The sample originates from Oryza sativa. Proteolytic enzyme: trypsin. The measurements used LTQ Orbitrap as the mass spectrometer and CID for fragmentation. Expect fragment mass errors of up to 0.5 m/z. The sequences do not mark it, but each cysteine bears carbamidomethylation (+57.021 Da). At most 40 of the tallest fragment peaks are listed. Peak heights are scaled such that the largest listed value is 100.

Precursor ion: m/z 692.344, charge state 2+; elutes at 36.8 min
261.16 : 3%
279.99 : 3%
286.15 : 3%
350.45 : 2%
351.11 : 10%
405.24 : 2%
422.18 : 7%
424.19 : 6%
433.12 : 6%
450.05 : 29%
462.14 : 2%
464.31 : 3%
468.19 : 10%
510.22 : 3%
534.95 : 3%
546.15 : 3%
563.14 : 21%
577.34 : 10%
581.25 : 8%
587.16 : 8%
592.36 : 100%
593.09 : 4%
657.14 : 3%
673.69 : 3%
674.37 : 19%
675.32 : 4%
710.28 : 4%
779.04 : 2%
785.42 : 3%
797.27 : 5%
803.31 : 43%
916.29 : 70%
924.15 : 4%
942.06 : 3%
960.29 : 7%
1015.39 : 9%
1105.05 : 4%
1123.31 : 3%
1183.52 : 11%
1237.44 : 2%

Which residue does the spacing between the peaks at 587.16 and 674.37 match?
Here the gap is 87.21, a match for serine (S) with its residue mass of 87.03.

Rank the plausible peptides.
EAPAVIESYYNK - 0.99

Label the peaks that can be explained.
592.36 y10++ | 916.29 y7 | 803.31 y6 | 450.05 b5-H2O or y7-H2O++ | 563.14 b6-H2O | 674.37 y5 | 1183.52 y10 | 468.19 b5 | 351.11 b4-H2O | 1015.39 y8 | 581.25 b6 | 587.16 y4 | 960.29 b9 | 424.19 y3 | 797.27 b8 | 710.28 b7 | 675.32 y5 iso1 | 1123.31 b10 | 657.14 y5-NH3 | 261.16 y2 | 279.99 b3-H2O

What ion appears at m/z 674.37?
The peak at m/z 674.37 is assigned to y5, which represents the last 5 residues (SYYNK), charge 1+.